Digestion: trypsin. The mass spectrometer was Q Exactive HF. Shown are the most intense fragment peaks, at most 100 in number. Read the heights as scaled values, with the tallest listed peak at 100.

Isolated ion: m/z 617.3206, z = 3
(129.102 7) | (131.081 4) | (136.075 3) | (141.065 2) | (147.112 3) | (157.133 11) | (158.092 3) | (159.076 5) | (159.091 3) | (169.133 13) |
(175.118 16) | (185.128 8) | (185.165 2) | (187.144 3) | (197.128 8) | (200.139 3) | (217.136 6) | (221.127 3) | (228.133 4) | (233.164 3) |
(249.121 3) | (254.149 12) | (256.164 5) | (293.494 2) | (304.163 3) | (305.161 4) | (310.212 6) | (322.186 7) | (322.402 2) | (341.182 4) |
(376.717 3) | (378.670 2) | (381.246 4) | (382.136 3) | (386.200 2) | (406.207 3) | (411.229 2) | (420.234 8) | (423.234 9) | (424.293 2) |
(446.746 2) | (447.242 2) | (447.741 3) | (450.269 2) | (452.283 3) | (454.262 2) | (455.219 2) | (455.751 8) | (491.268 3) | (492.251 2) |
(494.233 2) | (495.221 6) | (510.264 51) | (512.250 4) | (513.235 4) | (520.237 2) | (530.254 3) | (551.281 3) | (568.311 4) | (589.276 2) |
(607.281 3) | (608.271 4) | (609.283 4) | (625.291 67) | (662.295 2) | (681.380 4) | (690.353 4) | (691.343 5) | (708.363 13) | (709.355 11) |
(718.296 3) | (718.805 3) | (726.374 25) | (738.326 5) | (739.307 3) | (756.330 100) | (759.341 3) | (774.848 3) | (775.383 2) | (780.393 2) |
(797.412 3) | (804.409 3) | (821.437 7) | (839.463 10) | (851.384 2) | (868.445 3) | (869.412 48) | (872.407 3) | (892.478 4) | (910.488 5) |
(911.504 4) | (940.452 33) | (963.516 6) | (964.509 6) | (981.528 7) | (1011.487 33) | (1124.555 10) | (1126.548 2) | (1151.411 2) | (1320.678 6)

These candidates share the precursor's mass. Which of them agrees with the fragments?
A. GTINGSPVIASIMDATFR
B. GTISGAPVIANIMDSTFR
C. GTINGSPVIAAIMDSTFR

C: GTINGSPVIAAIMDSTFR. In terms of matched b and y ions, the counts are 13 for A, 10 for B and 19 for C.

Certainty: 99%
Peak identities: 131.081 = a(2), 141.065 = b(2)-18, 157.133 = int IA-28, 158.092 = y(1)-17, 159.076 = b(2), 169.133 = int PV-28, 175.118 = y(1), 185.128 = int IA, 197.128 = int PV, 200.139 = int IN-28, 221.127 = int TF-28, 228.133 = int IN, 249.121 = int TF, 254.149 = b(3)-18, 256.164 = int IAA, 305.161 = y(2)-17, 310.212 = int PVI, 322.186 = y(2), 341.182 = int GSPV, 378.670 = y(6)^2, 381.246 = int PVIA, 386.200 = b(4), 406.207 = y(3)-17, 423.234 = y(3), 452.283 = int PVIAA, 492.251 = y(4)-18, 510.264 = y(4), 512.250 = b(6)-18, 513.235 = b(6)-17, 530.254 = b(6), 607.281 = y(5)-18, 608.271 = y(5)-17, 625.291 = y(5), 708.363 = b(8)-18, 709.355 = b(8)-17, 726.374 = b(8), 738.326 = y(6)-18, 739.307 = y(6)-17, 756.330 = y(6), 821.437 = b(9)-18, 839.463 = b(9), 869.412 = y(7), 892.478 = b(10)-18, 910.488 = b(10), 940.452 = y(8), 963.516 = b(11)-18, 964.509 = b(11)-17, 981.528 = b(11), 1011.487 = y(9), 1124.555 = y(10), 1320.678 = y(12)